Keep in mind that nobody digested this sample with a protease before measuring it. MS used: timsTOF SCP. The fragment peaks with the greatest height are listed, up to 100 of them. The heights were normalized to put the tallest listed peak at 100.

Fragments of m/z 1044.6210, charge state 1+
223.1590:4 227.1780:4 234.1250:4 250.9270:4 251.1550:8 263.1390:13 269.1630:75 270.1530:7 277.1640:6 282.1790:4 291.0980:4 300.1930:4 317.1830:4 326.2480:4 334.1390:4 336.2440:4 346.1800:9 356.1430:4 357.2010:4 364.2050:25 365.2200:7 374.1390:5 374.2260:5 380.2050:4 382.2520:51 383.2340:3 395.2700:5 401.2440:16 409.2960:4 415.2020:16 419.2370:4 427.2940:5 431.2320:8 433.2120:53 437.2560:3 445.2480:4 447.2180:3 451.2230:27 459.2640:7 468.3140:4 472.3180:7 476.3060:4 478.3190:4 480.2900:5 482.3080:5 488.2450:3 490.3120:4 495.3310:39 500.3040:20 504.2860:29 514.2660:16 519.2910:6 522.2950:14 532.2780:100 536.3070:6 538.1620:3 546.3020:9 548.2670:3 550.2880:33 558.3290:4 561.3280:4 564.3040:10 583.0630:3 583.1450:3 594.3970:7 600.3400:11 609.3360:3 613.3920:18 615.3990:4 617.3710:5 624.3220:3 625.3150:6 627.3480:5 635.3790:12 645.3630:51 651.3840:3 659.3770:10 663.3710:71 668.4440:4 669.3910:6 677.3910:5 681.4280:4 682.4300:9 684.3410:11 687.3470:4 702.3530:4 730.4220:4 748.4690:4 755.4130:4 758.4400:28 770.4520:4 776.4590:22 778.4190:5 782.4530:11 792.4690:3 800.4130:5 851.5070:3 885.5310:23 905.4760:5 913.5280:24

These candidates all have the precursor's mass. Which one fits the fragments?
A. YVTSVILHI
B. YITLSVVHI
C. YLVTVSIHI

Result: A, YVTSVILHI.

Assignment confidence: 0.99
Interpreted peaks:
227.1780 → internal IL
251.1550 → y2-H2O
263.1390 → b2
269.1630 → y2
282.1790 → internal SVI-H2O
300.1930 → internal SVI
326.2480 → internal VIL
382.2520 → y3
401.2440 → internal TSVI
433.2120 → b4-H2O
451.2230 → b4
495.3310 → y4
522.2950 → a5
532.2780 → b5-H2O
550.2880 → b5
594.3970 → y5
635.3790 → a6
645.3630 → b6-H2O
663.3710 → b6
681.4280 → y6
748.4690 → a7
758.4400 → b7-H2O
776.4590 → b7
885.5310 → a8
913.5280 → b8